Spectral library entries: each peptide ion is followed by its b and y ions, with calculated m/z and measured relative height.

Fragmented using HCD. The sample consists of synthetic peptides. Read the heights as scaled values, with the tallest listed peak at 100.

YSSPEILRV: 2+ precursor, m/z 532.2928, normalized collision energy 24
251.103	38	b2
274.187	7	y2
338.135	7	b3
363.729	79	y6++
387.271	12	y3
407.245	84	y7++
473.753	5	b8++
500.355	13	y4
564.230	1	b5
629.398	12	y5
677.314	1	b6
726.451	100	y6
813.483	72	y7
900.515	32	y8

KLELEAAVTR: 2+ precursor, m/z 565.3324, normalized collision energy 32
175.119	11	y1
242.186	14	b2
276.167	4	y2
371.229	11	b3
375.235	5	y3
446.272	11	y4
484.313	5	b4
517.309	34	y5
613.356	4	b5
646.352	42	y6
684.393	2	b6
755.430	2	b7
759.436	48	y7
854.498	2	b8
888.479	100	y8
1001.563	63	y9

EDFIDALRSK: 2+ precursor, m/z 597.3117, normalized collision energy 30
234.145	7	y2
245.077	38	b2
390.246	12	y3
392.145	39	b3
401.743	7	y7++
475.277	46	y8++
503.330	12	y4
532.790	11	y9++
574.367	33	y5
620.256	4	b5
689.394	100	y6
802.478	42	y7
949.547	12	y8
960.479	3	b8
1064.573	4	y9

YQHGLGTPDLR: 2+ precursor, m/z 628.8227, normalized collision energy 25
175.119	3	y1
288.203	62	y2
292.129	11	b2
429.188	21	b3
483.262	100	y9++
486.210	5	b4
500.283	8	y4
547.291	4	y10++
599.294	13	b5
601.330	8	y5
656.315	3	b6
658.352	20	y6
757.363	6	b7
771.436	8	y7
828.457	32	y8
965.516	24	y9
969.442	25	b9
1082.526	1	b10

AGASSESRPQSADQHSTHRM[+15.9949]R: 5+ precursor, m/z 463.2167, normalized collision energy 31
129.066	63	b2
175.119	5	y1
200.103	9	b3
287.135	3	b4
314.156	3	y7+++
395.184	2	y9+++
402.201	8	y6++
447.874	2	y11+++
470.730	8	y7++
522.911	3	y13+++
534.759	31	y8++
574.945	5	y14+++
592.273	10	y9++
603.956	87	y15+++
627.791	5	y10++
646.970	78	y16+++
664.307	4	b19+++
671.307	10	y11++
675.980	100	y17+++
704.991	74	y18+++
728.670	2	y19+++
735.337	3	y12++
783.863	12	y13++